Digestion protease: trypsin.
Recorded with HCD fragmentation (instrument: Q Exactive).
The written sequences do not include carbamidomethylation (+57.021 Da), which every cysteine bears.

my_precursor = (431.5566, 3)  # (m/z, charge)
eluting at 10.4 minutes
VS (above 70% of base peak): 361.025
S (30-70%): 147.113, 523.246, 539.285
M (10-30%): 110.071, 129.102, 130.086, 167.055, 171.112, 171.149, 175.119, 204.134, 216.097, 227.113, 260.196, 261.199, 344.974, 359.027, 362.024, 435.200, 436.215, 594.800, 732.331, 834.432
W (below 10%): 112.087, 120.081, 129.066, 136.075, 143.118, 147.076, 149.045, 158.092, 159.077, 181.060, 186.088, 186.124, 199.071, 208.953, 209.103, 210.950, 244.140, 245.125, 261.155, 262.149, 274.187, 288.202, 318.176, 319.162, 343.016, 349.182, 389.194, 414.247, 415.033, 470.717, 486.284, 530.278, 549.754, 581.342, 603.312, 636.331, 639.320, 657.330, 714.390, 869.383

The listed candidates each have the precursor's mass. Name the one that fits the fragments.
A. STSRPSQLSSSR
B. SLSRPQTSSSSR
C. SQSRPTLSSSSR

It's C: SQSRPTLSSSSR. For the b and y ions, the match counts are 5 for A, 6 for B and 11 for C.

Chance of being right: 99%
What each peak is: {"539.285": "y10++", "523.246": "y5+", "175.119": "y1+", "594.800": "y11-NH3++", "436.215": "y4+", "834.432": "y8+", "216.097": "b2+", "349.182": "y3+", "158.092": "y1-NH3+", "657.330": "b6+", "530.278": "y10-H2O++", "262.149": "y2+", "603.312": "y11++", "639.320": "b6-H2O+", "244.140": "y2-H2O+", "112.087": "imm R-NH3", "636.331": "y6+", "245.125": "y2-NH3+", "199.071": "b2-NH3+"}